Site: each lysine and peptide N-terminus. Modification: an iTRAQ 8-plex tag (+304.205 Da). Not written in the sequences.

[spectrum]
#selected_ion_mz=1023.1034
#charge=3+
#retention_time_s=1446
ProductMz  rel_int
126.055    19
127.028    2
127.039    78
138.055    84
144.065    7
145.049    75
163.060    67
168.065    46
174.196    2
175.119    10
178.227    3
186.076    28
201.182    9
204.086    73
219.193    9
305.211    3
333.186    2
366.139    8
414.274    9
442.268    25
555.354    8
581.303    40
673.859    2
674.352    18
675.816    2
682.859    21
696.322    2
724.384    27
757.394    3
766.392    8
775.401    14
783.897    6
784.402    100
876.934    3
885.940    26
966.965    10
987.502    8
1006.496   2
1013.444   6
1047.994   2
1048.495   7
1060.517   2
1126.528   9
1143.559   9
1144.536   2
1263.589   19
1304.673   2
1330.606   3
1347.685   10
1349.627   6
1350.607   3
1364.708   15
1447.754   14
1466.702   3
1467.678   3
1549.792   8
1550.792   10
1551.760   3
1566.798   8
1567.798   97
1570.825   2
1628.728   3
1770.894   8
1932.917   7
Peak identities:
175.119: y1
333.186: y3
581.303: y5
696.322: y6
442.268: b1
555.354: b2
414.274: a1
138.055: HexNAc fragment oxonium
144.065: HexNAc fragment oxonium
168.065: HexNAc-2H2O oxonium
186.076: HexNAc-H2O oxonium
204.086: HexNAc oxonium
366.139: HexHexNAc oxonium
682.859: Y0²⁺
784.402: Y1²⁺
885.940: Y2²⁺
966.965: Y3²⁺
1047.994: Y4²⁺
1364.708: Y0
1567.798: Y1
1770.894: Y2
1932.917: Y3
305.211: whole tag
Candidate peptides:
  HLN(HexNAc2Hex8)DTFSAR [good, 90%]
Theoretical neutral mass: 3066.2965 Da; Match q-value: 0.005; Neutral mass: 3066.288 Da; Stretches of unproven order: T5-F6, S7-A8

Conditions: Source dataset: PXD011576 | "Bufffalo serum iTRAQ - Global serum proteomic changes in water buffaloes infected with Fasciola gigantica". The specimen is from Bos taurus. Sample details: material: serum; extract: abundant protein depletion (ProteoMiner), tryptic peptides. Proteolysis: trypsin. Acquisition: HCD on LTQ Orbitrap.